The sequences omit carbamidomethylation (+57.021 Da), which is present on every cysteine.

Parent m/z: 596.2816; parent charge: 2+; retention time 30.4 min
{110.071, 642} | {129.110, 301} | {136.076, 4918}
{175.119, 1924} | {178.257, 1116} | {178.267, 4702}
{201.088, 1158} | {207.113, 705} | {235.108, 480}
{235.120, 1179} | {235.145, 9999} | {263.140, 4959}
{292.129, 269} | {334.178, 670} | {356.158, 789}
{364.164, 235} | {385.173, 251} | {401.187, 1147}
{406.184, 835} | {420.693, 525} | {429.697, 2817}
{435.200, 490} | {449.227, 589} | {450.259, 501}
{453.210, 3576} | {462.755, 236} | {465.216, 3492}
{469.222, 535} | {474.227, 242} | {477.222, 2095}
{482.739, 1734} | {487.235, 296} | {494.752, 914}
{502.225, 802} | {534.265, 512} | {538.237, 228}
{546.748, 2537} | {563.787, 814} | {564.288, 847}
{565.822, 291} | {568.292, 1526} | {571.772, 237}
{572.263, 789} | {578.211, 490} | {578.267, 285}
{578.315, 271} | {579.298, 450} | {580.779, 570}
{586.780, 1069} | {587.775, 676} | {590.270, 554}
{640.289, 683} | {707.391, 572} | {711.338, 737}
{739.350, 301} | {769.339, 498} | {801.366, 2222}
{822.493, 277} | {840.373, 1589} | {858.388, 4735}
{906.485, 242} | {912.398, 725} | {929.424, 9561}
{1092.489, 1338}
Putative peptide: VYAGPNHPHEA (99%)
Precursor error: +1.5 ppm | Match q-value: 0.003 | Protein's organism: Rhizobium etli | Precursor neutral mass: 1190.549 Da
Fragment ions: {"y3": 356.158, "y4": 453.210, "y5": 590.270, "y7": 801.366, "y7++": 401.187, "y8": 858.388, "y8++": 429.697, "y9": 929.424, "y9++": 465.216, "y10": 1092.489, "y10++": 546.748, "b2": 263.140, "b3": 334.178, "b7": 739.350, "b9++": 487.235, "y2-H2O": 201.088, "y4-H2O": 435.200, "y5-H2O": 572.263, "y8-H2O": 840.373, "y8-H2O++": 420.693, "y9-NH3": 912.398, "y10-NH3++": 538.237, "a2": 235.145, "internal YA-CO": 207.113, "internal YA": 235.108, "internal HP": 235.120, "internal YAG": 292.129, "internal PHE": 364.164, "internal GPNH": 406.184, "H immonium": 110.071, "Y immonium": 136.076}

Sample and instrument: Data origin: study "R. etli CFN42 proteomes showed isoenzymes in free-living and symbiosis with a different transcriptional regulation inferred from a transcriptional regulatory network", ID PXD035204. Biological source: Rhizobium etli CFN 42. Proteins were subjected to digestion with trypsin. Mass spectrometer: LTQ. Fragmentation method: HCD.